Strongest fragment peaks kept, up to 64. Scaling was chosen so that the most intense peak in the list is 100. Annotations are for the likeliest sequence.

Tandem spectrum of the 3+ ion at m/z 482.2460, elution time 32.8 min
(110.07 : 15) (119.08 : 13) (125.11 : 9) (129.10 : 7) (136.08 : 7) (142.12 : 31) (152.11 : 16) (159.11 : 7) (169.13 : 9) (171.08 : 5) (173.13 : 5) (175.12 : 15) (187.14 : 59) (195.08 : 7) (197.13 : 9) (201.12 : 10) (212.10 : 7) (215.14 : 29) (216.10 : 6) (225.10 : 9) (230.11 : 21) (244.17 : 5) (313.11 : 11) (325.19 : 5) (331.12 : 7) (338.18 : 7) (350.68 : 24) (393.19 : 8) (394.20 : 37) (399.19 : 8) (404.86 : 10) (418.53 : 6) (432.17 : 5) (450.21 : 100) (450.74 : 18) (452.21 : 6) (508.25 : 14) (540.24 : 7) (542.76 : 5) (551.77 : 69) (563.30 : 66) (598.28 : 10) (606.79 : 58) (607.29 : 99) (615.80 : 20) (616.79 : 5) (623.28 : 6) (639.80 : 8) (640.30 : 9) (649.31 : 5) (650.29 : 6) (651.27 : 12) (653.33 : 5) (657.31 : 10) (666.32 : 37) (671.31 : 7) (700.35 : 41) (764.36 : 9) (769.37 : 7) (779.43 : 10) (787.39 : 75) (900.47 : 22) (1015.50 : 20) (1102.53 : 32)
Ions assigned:
| m/z | ion |
|---|---|
| 175.12 | y1 |
| 393.19 | y3 |
| 450.21 | y4 |
| 563.30 | y5 |
| 700.35 | y6 |
| 350.68 | y6²⁺ |
| 787.39 | y7 |
| 394.20 | y7²⁺ |
| 900.47 | y8 |
| 450.74 | y8²⁺ |
| 1015.50 | y9 |
| 508.25 | y9²⁺ |
| 1102.53 | y10 |
| 551.77 | y10²⁺ |
| 615.80 | y11²⁺ |
| 666.32 | y12²⁺ |
| 215.14 | b2 |
| 769.37 | y7-H2O |
| 542.76 | y10-H2O²⁺ |
| 606.79 | y11-H2O²⁺ |
| 607.29 | y11-NH3²⁺ |
| 657.31 | y12-H2O²⁺ |
| 197.13 | b2-H2O |
| 325.19 | b3-H2O |
| 187.14 | a2 |
| 173.13 | internal IS-CO |
| 201.12 | internal IS |
| 212.10 | internal TQ-H2O |
| 216.10 | internal QS |
| 225.10 | internal SH |
| 230.11 | internal TQ |
| 313.11 | internal QSD-H2O |
| 331.12 | internal QSD |
| 338.18 | internal ISH |
| 110.07 | imm H |
Call: LTQSDISHIGSMR
Match confidence: 0.99
Calculated mass: 1443.7140 Da
Intensity explained: 80%
From protein: Core histone macro-H2A.2 (MACROH2A2, Q9P0M6)
Location: 199-211
Neutral mass: 1443.716 Da

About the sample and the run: The biological material was derived from Homo sapiens. Method used for fragmentation: HCD.